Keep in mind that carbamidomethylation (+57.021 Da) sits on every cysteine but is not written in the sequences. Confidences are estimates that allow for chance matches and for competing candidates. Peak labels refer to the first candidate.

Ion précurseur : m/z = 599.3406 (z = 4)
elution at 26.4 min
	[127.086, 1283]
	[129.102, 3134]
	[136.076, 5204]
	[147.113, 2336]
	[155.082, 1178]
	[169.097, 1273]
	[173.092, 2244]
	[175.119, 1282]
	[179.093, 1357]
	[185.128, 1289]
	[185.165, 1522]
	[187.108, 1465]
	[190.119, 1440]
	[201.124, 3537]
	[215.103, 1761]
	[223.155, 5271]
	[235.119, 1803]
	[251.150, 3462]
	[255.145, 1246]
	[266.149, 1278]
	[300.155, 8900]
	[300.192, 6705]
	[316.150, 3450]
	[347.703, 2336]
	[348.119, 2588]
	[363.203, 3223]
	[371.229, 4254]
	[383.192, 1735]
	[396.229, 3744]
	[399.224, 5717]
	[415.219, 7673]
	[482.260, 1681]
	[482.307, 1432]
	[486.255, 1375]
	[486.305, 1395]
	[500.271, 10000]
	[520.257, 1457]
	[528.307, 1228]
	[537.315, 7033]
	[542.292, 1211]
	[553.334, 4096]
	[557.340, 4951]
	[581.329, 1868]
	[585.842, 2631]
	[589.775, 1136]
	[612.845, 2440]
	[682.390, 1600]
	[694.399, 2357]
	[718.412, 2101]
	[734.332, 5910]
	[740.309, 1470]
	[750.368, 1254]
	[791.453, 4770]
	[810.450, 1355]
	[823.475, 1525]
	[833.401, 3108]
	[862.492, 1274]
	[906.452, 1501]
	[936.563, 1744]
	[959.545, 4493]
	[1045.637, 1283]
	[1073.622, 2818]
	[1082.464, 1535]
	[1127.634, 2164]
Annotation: y1 175.12, a2 223.16, b2 251.15, y2-NH3 255.15, PPA internal 266.15, y6^2 347.70, PPPA internal 363.20, y7^2 396.23, y4 486.31, b9-H2O^2 528.31, b9^2 537.32, y5 557.34, b10^2 585.84, y12^2 612.85, y6 694.40, b13^2 718.41, y7 791.45, y8 862.49, y9 959.55, b9 1073.62, y11 1127.63
Best candidate: HIILRPNTQPPPAPAPHATLPR 0.90
Modifications: none
Error: -4.6 ppm
Share of listed intensity explained: 34%
Source protein: Fatty acid synthase (FASN, P49327)
Observed mass: 2393.333 Da

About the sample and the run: This sample is of Homo sapiens origin. Experimental condition: clinical group: histologically normal; time: adult; material: monocytes; extract: basic reversed-phase peptide fractionation; method: basic reversed-phase fractionation, LTQ Orbitrap Elite; fraction: 02. The method of fragmentation was HCD.